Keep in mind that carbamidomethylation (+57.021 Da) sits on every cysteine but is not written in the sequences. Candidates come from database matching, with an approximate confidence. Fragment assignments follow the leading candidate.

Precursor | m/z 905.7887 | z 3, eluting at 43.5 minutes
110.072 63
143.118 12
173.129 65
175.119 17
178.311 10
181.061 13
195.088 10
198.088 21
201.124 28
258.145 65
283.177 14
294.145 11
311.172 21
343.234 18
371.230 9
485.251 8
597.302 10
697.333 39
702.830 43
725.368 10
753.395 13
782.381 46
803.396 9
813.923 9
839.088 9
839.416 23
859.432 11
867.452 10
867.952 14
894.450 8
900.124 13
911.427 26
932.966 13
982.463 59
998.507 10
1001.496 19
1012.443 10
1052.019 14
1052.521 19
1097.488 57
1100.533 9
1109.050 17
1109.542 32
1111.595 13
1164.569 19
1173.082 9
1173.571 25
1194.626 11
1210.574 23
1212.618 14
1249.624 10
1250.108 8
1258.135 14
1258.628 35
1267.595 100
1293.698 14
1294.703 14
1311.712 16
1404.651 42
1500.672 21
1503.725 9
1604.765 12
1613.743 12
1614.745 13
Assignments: y1 +R (175.119) | y5 (597.302) | y7 +GQ (782.381) | y8 +E (911.427) | y9 +A (982.463) | y10 +D (1097.488) | y11 +L (1210.574) | y12 +G (1267.595) | y13 +H (1404.651) | y13^2 (702.830) | y14 +V (1503.725) | y15 +T (1604.765) | y16^2 +L (859.432) | y17^2 +F (932.966) | y18^2 +H (1001.496) | y19^2 +T (1052.019) | y20^2 +N (1109.050) | y21^2 +Q (1173.082) | y23^2 +GL (1258.135) | y23^3 (839.088) | b2 +SL (201.124) | b3 +G (258.145) | b4 +L (371.230) | b9 (998.507) | b10 +L (1111.595) | b12 +TV (1311.712) | b14^2 +HG (753.395) | b16^2 +LD (867.452) | y20-NH3^2 (1100.533) | y21-NH3^2 (1164.569) | b11-H2O (1194.626) | b12-H2O (1293.698) | a2 (173.129) | a4 (343.234) | precursor-NH3^3 (900.124) | int. HG (195.088) | immonium H (110.072) | y23^3 M+1 (839.416) | b16^2 M+1 (867.952) | y19^2 M+1 (1052.521) | y20^2 M+1 (1109.542) | y23^2 M+1 (1258.628) | b12-H2O M+1 (1294.703)
Proposed peptide: SLGLQNTHFLTVHGLDAEGQYSTAR
ID confidence: almost certain, 99%
Lower-ranked matches: none found
PTMs: none; Molecular formula: C118H183N35O39; Monoisotopic mass: 2714.3412 Da; Mass error: +1.1 ppm; Backbone bonds with an ion: 19 of 24; Measured neutral mass: 2714.344 Da; Stretches of unproven order: S1-L2, G19-Q20, Y21-A24

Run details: The proteins underwent trypsin digestion. Note that the data were acquired on Orbitrap Fusion Lumos with HCD fragmentation.